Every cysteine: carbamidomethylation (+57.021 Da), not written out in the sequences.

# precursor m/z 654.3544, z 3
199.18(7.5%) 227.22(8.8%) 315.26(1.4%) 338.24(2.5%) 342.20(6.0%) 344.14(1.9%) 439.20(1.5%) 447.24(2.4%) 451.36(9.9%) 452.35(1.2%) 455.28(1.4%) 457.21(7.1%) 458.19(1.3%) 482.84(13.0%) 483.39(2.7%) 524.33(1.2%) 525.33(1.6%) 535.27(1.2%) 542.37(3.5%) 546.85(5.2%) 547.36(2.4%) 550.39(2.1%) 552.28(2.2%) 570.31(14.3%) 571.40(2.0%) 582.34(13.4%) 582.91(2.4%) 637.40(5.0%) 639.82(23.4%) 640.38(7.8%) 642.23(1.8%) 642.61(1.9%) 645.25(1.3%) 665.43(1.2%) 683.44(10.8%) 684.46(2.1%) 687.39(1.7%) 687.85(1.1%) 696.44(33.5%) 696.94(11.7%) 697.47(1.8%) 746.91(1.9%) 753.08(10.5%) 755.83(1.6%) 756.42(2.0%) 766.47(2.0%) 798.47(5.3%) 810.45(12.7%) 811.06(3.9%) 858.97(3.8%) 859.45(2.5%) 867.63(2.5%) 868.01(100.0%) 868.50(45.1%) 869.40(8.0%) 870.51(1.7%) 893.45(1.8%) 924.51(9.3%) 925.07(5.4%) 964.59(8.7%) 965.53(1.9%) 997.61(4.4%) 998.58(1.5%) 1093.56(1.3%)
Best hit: LLDDLIDAKPTESVLYR [99%]
Elemental formula: C88H145N21O29
Calculated mass: 1960.0517 Da
Error: -5.3 ppm
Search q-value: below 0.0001
Precursor neutral mass: 1960.041 Da
Stretches of unproven order: T11-E12, Y16-R17
Interpreted peaks:
- 338.24: y2
- 451.36: y3
- 550.39: y4
- 637.40: y5
- 867.63: y7
- 964.59: y8
- 482.84: y8^2
- 546.85: y9^2
- 582.34: y10^2
- 639.82: y11^2
- 696.44: y12^2
- 753.08: y13^2
- 810.45: y14^2
- 868.01: y15^2
- 924.51: y16^2
- 227.22: b2
- 342.20: b3
- 457.21: b4
- 570.31: b5
- 683.44: b6
- 798.47: b7
- 997.61: b9
- 858.97: y15-H2O^2
- 552.28: b5-H2O
- 199.18: a2
- 542.37: a5
- 452.35: y3 M+1
- 458.19: b4 M+1
- 571.40: b5 M+1
- 684.46: b6 M+1
- 965.53: y8 M+1
- 998.58: b9 M+1

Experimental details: Sample species: Prymnesium parvum. Experimental condition: strain: 12B1; material: lyophilized cell pellet; extract: tryptic peptides (urea/SDS lysate). Digest: trypsin. Acquired on Orbitrap Fusion with CID. Fragments were measured at unit resolution, so match them within 0.5 m/z.